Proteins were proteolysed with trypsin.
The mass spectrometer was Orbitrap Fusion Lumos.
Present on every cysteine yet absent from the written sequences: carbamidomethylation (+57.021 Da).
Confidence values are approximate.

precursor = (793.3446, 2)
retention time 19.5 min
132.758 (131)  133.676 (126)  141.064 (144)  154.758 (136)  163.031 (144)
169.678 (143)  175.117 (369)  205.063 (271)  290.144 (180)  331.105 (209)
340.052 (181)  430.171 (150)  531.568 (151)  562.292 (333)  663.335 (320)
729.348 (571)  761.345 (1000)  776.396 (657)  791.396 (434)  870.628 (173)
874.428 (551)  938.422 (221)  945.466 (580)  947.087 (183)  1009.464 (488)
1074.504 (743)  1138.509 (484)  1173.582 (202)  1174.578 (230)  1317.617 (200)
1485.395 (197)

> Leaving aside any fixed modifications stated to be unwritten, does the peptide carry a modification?
Yes. Present: oxidation on M2 and oxidation on M8.

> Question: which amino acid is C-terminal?
It is arginine (R).

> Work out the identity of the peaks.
[(175.117, "y(1)"), (290.144, "y(2)"), (562.292, "y(5)"), (663.335, "y(6)"), (791.396, "y(7)"), (938.422, "y(8)"), (1009.464, "y(9)"), (1138.509, "y(10)"), (205.063, "b(2)"), (874.428, "y(8)-64"), (945.466, "y(9)-64"), (1074.504, "y(10)-64"), (1173.582, "y(11)-64"), (141.064, "b(2)-64"), (331.105, "b(4)-18"), (430.171, "b(5)-18"), (761.345, "precursor-64^2"), (1174.578, "y(11)-64 M+1")]

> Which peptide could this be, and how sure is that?
GM(+15.99)GSVEAM(+15.99)QTGSKDR - firm

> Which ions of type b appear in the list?
b2.